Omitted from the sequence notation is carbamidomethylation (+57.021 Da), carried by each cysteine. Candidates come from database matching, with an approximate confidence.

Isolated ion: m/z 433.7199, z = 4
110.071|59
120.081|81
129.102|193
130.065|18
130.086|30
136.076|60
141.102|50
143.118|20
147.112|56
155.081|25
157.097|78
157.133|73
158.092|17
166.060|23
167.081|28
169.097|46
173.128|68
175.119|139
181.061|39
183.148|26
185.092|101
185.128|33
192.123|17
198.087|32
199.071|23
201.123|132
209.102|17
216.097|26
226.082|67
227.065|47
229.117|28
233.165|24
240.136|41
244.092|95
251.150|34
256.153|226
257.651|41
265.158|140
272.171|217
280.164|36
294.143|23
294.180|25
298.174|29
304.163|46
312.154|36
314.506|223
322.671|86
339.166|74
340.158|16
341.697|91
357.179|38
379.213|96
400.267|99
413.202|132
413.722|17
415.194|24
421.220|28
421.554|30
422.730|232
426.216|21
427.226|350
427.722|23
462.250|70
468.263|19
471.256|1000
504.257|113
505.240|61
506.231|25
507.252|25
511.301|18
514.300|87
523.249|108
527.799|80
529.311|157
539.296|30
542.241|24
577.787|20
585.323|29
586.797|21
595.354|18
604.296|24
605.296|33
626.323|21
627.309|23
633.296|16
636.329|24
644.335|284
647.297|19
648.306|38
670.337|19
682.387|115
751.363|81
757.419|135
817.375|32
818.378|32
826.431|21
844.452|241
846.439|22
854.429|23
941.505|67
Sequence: unknown
Precursor neutral mass: 1730.850 Da

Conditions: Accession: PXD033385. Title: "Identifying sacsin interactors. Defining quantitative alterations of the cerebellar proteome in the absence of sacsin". Species listed for the study: Homo sapiens and Mus musculus. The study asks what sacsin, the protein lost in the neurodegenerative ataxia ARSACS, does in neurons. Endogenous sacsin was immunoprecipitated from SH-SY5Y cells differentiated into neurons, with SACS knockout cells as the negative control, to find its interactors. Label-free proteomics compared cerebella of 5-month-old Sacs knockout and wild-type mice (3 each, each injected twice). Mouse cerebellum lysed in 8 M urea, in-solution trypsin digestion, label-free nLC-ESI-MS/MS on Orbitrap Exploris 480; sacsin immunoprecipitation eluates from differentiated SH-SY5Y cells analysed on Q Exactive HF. Enzyme used for proteolysis: trypsin. Peptide fragmentation: HCD.